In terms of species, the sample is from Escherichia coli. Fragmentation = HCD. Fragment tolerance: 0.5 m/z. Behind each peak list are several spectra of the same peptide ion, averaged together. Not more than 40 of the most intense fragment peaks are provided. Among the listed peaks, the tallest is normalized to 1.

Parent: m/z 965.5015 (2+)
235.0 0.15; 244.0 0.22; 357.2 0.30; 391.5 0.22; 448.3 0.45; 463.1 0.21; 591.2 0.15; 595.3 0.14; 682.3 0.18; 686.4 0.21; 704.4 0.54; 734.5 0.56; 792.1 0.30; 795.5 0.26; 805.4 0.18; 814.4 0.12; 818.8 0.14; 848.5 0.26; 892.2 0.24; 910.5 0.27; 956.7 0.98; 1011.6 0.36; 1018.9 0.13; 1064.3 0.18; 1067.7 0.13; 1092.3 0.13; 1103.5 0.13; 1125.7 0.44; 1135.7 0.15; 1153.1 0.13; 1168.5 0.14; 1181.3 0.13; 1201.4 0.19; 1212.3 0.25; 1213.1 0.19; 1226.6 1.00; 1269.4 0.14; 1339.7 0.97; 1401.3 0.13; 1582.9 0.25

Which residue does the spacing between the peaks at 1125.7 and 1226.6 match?
For a gap of 100.9, the match is threonine (T), with residue mass 101.0.

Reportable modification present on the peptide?
None to report.

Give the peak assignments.
mz,ion
448.3,y4
595.3,y5 +F
682.3,y6 +S
795.5,y7 +L
910.5,y8 +D
1011.6,y9 +T
1125.7,y10 +N
1226.6,y11 +T
1339.7,y12 +L
734.5,y13^2+ +K
1582.9,y14 +D
792.1,y14^2+
848.5,y15^2+ +I
892.2,y16^2+ +S
235.0,b2 +FS
463.1,b4 +ID
591.2,b5 +K
704.4,b6 +L
805.4,b7 +T
1135.7,b10 +NTD
686.4,b6-18
956.7,parent-18^2+

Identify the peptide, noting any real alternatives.
FSIDKLTNTDLSFGPFK 0.99

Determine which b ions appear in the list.
b2, b4, b5, b6, b7 and b10.